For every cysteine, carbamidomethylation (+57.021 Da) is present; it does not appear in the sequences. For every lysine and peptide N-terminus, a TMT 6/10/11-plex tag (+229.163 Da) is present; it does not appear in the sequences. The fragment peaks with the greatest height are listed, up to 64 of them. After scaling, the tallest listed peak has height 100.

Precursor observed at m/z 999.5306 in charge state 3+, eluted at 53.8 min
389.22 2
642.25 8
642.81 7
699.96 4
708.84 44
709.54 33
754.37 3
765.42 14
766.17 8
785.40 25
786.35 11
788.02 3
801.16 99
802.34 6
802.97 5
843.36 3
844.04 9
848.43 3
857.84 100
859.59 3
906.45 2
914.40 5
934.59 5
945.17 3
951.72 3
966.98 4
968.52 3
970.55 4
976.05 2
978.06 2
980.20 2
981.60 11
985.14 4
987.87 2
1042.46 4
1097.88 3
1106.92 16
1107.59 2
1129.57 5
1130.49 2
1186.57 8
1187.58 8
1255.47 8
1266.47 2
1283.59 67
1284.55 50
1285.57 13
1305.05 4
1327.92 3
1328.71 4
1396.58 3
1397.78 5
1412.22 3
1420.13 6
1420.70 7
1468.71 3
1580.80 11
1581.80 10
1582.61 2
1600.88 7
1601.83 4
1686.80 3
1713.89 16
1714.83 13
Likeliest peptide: LGNTRPCTTADLALPGSQEPAEVTLR (high)
Mods: only the fixed ones
Monoisotopic mass: 2995.5600 Da
Bonds covered: 12 of 25
From protein: Anaerobic glycerol-3-phosphate dehydrogenase subunit A (glpA, P0A9C1)
Organism: Escherichia coli
Neutral mass: 2995.570 Da
Assigned peaks: 857.84 b(14)++, 801.16 b(13)++, 1283.59 y(12), 1284.55 y(12) iso1, 708.84 b(11)++, 785.40 y(7), 1713.89 b(14), 1106.92 b(19)++, 765.42 b(12)++, 1714.83 b(14) iso1, 786.35 y(7) iso1, 1580.80 y(15), 1581.80 y(15) iso1, 1186.57 y(11), 1255.47 b(22)++, 642.25 y(12)++ or b(10)-H2O++, 1600.88 b(13), 914.40 y(8), 985.14 y(19)++, 1601.83 b(13) iso1, 1327.92 y(25)++, 1396.58 y(13), 754.37 b(5)-NH3, 976.05 y(19)-H2O++, 389.22 y(3), 978.06 b(17)++

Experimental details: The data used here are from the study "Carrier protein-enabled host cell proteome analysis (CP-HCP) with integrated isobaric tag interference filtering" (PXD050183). The sample is from Escherichia coli. Experimental condition: strain: DH5-alpha; material: cell lysate digest; medium: LB broth. Protein digestion was performed with trypsin. Instrument: Orbitrap Fusion; fragmentation: CID. Expect fragment mass errors of up to 0.5 m/z.